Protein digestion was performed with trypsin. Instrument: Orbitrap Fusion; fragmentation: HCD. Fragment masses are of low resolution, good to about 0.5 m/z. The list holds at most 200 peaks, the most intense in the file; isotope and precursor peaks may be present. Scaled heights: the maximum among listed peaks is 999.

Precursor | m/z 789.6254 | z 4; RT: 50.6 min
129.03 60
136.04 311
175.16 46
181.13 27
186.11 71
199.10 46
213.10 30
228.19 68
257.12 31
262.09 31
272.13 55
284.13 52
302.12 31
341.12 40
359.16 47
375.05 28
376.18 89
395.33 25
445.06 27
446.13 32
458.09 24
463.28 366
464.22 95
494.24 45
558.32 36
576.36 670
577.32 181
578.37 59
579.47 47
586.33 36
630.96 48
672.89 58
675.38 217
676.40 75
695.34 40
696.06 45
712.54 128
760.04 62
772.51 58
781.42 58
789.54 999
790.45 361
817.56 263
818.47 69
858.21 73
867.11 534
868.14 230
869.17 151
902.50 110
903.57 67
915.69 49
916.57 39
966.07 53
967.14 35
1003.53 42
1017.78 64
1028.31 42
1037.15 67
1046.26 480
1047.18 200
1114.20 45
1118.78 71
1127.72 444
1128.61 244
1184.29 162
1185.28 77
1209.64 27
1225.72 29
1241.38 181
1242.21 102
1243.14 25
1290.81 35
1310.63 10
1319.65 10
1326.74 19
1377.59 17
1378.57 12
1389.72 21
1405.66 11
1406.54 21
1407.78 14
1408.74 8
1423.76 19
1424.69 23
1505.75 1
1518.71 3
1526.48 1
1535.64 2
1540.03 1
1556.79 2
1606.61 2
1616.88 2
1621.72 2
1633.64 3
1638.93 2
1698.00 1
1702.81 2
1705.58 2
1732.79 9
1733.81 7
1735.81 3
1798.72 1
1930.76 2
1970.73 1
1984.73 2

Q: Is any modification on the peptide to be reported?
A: Modifications to report: none.

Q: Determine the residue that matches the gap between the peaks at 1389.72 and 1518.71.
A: A gap of 128.99 fits glutamate (E), residue mass 129.04.

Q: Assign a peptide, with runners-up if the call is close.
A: KKPSTDEQTSSAEEDVPTCGYLNVLSNSR (prob. 99%)

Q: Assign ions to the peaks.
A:
175.16	y1
262.09	y2
376.18	y3
463.28	y4
576.36	y5
675.38	y6
395.33	y7^2
902.50	y8
1225.72	y11
1326.74	y12
1423.76	y13
712.54	y13^2
257.12	b2
129.03	b2^2
272.13	b5^2
630.96	b12^2
1389.72	b13
695.34	b13^2
1518.71	b14
760.04	b14^2
817.56	b15^2
1732.79	b16
867.11	b16^2
915.69	b17^2
966.07	b18^2
1017.78	b19^2
1046.26	b20^2
1127.72	b21^2
1184.29	b22^2
1290.81	b24^2
359.16	y3-NH3
446.13	y4-NH3
558.32	y5-H2O
772.51	y7-NH3
858.21	b16-H2O^2
1037.15	b20-H2O^2
1118.78	b21-H2O^2
1241.38	b23^2 or y23-H2O^2
136.04	imm Y
464.22	y4 iso1
577.32	y5 iso1
676.40	y6 iso1
903.57	y8 iso1
1733.81	b16 iso1